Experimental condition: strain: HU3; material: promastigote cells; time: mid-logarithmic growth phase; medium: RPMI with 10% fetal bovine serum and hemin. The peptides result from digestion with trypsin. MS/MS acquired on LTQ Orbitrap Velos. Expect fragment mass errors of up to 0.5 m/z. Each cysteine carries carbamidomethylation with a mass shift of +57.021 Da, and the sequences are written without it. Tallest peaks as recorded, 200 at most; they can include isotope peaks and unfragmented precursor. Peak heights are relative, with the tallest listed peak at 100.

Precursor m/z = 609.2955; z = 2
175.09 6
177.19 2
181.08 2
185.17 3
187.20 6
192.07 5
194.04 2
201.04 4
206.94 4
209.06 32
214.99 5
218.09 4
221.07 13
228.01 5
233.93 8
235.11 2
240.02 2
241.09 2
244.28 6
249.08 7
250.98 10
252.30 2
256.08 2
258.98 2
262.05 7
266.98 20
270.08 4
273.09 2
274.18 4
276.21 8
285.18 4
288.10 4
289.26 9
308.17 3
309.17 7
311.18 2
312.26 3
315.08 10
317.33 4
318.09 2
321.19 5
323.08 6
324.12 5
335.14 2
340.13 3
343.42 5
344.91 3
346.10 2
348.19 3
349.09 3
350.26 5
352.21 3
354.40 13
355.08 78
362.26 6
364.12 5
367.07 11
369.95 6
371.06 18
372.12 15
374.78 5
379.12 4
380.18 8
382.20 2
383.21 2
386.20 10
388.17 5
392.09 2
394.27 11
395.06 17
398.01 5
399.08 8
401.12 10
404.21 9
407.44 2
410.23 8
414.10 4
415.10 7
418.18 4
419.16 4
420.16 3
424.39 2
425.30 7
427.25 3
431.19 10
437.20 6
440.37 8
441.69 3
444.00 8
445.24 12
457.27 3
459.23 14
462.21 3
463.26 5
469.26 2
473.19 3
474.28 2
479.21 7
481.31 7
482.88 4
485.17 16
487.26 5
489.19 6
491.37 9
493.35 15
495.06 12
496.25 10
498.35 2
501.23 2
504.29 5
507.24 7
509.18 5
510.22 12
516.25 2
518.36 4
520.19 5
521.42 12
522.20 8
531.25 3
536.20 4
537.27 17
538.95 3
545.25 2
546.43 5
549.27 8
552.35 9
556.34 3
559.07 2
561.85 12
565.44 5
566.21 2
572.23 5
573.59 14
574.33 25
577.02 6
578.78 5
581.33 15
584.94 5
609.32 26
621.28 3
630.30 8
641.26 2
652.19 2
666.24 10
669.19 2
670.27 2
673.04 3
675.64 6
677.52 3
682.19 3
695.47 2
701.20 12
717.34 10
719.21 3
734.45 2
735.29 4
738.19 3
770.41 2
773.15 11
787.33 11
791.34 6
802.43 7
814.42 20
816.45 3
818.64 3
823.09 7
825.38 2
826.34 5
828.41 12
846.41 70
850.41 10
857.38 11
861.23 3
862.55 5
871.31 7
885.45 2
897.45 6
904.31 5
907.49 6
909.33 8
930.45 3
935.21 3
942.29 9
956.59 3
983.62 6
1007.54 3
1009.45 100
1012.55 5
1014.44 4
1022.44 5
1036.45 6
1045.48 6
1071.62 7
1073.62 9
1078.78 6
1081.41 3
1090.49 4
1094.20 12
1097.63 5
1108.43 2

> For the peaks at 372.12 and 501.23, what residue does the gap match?
The step is 129.11; glutamate (E) has residue mass 129.04 and matches it.

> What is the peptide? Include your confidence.
1. AHYEEALQEK [99%]

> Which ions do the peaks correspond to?
181.08 a_2; 209.06 b_2; 276.21 y_2; 372.12 b_3; 386.20 y_3-H2O; 404.21 y_3; 473.19 a_4; 501.23 b_4; 630.30 b_5; 701.20 b_6; 717.34 y_6; 814.42 b_7; 828.41 y_7-H2O; 846.41 y_7; 942.29 b_8; 1009.45 y_8

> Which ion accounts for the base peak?
The identity of the m/z 1009.45 peak is y_8: the last 8 residues (YEEALQEK), charge 1+.

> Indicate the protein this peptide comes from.
RNA binding protein, putative (LdCL_190007900, A0A3Q8IA61), residues 75 to 84 (shared; other genes: 2).

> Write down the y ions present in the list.
y2, y3, y6, y7 and y8.